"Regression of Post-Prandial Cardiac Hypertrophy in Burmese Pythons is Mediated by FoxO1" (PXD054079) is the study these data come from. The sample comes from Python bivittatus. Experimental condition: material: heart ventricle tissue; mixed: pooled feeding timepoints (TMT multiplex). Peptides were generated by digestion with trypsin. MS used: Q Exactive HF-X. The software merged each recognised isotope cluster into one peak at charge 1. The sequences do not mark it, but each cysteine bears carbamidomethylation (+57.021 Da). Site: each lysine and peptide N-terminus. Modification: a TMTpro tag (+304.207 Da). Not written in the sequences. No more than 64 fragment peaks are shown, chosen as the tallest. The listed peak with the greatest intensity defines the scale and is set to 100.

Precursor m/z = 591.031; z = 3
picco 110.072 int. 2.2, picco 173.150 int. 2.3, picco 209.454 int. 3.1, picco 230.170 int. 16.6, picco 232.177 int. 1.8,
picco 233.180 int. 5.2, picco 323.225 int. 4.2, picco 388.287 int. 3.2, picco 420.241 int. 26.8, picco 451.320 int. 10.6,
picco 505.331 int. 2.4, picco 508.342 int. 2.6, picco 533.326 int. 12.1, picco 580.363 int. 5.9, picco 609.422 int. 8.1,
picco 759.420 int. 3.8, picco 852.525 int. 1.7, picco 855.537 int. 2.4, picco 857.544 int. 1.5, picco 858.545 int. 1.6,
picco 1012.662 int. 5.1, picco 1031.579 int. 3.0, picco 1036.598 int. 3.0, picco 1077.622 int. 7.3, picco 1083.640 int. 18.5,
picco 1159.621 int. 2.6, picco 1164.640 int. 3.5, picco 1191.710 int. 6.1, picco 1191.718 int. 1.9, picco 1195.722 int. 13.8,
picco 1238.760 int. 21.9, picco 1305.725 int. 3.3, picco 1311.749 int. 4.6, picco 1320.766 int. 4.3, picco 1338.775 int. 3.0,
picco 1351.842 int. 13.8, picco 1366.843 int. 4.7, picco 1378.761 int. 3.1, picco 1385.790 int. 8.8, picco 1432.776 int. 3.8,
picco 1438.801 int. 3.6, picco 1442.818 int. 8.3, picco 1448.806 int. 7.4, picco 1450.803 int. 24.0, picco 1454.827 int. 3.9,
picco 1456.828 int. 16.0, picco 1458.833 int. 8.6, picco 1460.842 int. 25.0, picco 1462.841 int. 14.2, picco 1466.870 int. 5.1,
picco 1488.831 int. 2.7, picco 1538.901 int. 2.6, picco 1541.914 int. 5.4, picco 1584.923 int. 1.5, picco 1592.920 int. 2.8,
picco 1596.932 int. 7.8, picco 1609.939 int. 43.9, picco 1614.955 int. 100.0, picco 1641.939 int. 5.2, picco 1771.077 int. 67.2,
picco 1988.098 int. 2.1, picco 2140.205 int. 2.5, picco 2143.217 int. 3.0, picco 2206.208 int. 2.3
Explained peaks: 451.320 y1 | 580.363 y2 | 1012.662 y3 | 1238.760 y5 | 1351.842 y6 | 420.241 b1 | 533.326 b2 | 759.420 b4 | 1191.718 b5 | 1320.766 b6 | 505.331 a2 | 1771.077 precursor
Rank 1: DLPEKEK
How sure: 0.98
Modified residues: only the fixed ones; Formula: C61[13C]21H138N12[15N]6O23; Theoretical neutral mass: 1770.0709 Da; Cleavages seen: 5 of 6; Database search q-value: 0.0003; Taxon: Python bivittatus